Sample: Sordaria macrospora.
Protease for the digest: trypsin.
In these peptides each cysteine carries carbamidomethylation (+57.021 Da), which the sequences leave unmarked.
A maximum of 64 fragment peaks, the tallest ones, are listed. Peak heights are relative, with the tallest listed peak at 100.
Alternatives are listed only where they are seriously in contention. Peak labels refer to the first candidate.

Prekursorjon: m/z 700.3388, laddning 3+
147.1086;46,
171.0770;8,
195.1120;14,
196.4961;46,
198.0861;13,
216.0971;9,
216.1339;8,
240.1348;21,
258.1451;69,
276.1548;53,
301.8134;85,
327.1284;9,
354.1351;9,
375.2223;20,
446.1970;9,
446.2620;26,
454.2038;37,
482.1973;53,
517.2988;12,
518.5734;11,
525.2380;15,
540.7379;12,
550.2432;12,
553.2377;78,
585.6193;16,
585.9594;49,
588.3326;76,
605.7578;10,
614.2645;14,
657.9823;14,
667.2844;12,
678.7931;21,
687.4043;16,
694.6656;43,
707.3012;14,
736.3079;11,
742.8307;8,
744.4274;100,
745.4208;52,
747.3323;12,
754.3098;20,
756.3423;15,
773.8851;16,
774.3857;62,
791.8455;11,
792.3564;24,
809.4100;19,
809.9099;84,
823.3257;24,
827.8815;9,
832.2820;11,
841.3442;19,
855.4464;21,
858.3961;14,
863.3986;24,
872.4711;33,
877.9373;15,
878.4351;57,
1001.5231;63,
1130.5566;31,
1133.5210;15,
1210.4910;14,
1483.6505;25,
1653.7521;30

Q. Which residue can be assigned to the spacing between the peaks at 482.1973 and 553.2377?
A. Observed difference: 71.0404. Matching residue: alanine (A). Residue mass: 71.0371.

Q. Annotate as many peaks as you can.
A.
* 276.1548 = y2 +EK
* 375.2223 = y3 +V
* 446.2620 = y4 +A
* 517.2988 = y5 +A
* 588.3326 = y6 +A
* 687.4043 = y7 +V
* 744.4274 = y8 +G
* 872.4711 = y9 +Q
* 1001.5231 = y10 +E
* 1130.5566 = y11 +E
* 773.8851 = y16++
* 809.4100 = y17++ +A
* 877.9373 = y18++ +H
* 216.0971 = b3 +GAS
* 482.1973 = b5 +EH
* 553.2377 = b6 +A
* 667.2844 = b8 +GG
* 754.3098 = b9 +S
* 841.3442 = b10 +S
* 614.2645 = b13++ +KEE
* 756.3423 = b16++ +QGV
* 791.8455 = b17++ +A
* 1653.7521 = b18 +A
* 258.1451 = y2-H2O
* 855.4464 = y9-NH3
* 198.0861 = b3-H2O
* 327.1284 = b4-H2O
* 736.3079 = b9-H2O
* 823.3257 = b10-H2O
* 540.7379 = b12-H2O++
* 1210.4910 = b13-NH3
* 605.7578 = b13-NH3++
* 747.3323 = b16-H2O++
* 454.2038 = a5
* 525.2380 = a6
* 694.6656 = precursor-NH3+++
* 216.1339 = internal SK

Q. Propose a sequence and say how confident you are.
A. GASEHAGGSSKEEQGVAAAVEK (0.99)

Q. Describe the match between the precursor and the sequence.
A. The calculated value is m/z 700.3382, and the resulting error is +0.9 ppm.

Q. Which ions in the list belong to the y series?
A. y2, y3, y4, y5, y6, y7, y8, y9, y10, y11, y16, y17 and y18.

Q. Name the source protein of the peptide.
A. Uncharacterized protein (SMACR_00375, A0A8S8ZR88), residues 78 to 99.